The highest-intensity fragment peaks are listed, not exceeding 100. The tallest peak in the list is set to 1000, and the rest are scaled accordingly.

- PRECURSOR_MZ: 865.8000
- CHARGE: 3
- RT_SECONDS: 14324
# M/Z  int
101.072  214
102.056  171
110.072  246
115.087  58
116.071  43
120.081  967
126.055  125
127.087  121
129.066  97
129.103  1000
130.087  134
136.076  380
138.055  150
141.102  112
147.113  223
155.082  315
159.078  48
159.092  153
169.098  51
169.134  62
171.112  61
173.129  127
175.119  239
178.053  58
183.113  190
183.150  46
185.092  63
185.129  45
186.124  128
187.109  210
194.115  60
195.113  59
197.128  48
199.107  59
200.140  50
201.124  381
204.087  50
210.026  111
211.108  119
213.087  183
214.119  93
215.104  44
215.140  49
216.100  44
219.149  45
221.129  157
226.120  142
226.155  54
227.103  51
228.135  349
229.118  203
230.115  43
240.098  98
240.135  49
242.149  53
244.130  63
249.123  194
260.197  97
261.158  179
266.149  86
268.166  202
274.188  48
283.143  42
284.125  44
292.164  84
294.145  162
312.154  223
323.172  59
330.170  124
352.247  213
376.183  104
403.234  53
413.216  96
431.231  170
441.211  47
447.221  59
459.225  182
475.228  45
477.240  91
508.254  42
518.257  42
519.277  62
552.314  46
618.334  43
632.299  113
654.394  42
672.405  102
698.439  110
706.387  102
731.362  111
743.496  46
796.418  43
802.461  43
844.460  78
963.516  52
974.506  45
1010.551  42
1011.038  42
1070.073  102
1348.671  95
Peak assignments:
- y1, 147.113
- y2, 261.158
- y3, 376.183
- y4, 447.221
- y5, 518.257
- y6, 632.299
- y7, 731.362
- y8, 844.460
- y12, 1348.671
- y18++, 1010.551
- b2, 229.118
- b3, 330.170
- b4, 477.240
- y1-H2O, 129.103
- y1-NH3, 130.087
- y2-NH3, 244.130
- y4-H2O++, 215.104
- b2-H2O, 211.108
- b3-H2O, 312.154
- b4-H2O, 459.225
- a1, 102.056
- a2, 201.124
- internal-PGL, 268.166
- internal-PGLY, 431.231
- internal-PGLYKI, 672.405
- immonium F, 120.081
- immonium Y, 136.076
Top candidate: EVTFVPGLYKIFDEILVNAADNK
Estimated confidence: probable, 90%
Mods: none | Molecular formula: C121H187N27O36 | Mass error: +5.8 ppm | Matched intensity: 45% | Measured neutral mass: 2594.378 Da

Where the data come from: The sample is from Homo sapiens. Conditions of this sample: material: peripheral blood mononuclear cells; treatment: inflammatory stimulation; extract: nuclear proteins; method: Q Exactive LC-MS/MS. Enzymatic digestion was performed using trypsin. Ions fragmented via HCD.